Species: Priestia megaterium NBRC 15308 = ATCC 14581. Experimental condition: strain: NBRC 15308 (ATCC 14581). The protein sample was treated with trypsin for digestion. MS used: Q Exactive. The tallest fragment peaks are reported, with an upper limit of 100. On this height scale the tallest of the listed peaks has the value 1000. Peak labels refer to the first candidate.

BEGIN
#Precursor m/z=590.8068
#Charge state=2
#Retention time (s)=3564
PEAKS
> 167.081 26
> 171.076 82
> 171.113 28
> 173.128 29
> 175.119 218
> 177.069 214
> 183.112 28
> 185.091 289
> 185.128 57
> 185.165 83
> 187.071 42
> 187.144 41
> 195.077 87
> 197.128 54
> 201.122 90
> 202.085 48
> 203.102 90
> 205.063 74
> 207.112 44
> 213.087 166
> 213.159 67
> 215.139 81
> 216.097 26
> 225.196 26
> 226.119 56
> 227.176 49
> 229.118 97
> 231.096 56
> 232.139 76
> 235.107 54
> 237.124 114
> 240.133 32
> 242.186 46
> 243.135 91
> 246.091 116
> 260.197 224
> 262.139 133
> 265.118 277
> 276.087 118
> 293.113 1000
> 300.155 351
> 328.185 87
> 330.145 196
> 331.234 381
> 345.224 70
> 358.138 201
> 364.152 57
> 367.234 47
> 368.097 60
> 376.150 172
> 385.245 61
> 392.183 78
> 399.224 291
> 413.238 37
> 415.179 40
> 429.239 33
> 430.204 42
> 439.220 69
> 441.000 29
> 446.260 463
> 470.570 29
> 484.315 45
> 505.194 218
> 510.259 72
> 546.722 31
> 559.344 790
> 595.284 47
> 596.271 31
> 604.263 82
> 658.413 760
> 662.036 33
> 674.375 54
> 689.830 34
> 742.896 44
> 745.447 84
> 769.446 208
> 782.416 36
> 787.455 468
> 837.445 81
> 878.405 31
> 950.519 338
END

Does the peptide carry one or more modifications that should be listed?
Modifications to report: none.

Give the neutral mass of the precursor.
In daltons, 1179.599, from (m/z − 1.00728) × 2.

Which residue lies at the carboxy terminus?
Lysine, K.

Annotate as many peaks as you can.
260.197 y2 | 331.234 y3 | 446.260 y4 | 559.344 y5 | 658.413 y6 | 787.455 y7 | 950.519 y8 | 231.096 b2 | 242.186 y2-H2O | 769.446 y7-H2O | 213.087 b2-H2O | 376.150 b3-H2O | 505.194 b4-H2O | 604.263 b5-H2O | 203.102 a2 | 185.128 int. AI | 185.165 int. VI-CO | 187.071 int. DA | 201.122 int. EV-CO | 213.159 int. VI | 229.118 int. EV | 237.124 int. TY-CO | 265.118 int. TY | 293.113 int. YE | 300.155 int. IDA | 328.185 int. VID | 392.183 int. YEV | 399.224 int. VIDA | 413.238 int. IDAI

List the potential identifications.
ETYEVIDAIK
P(correct): 99%

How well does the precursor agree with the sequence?
From the calculated m/z, 590.8084, an error of -2.8 ppm follows.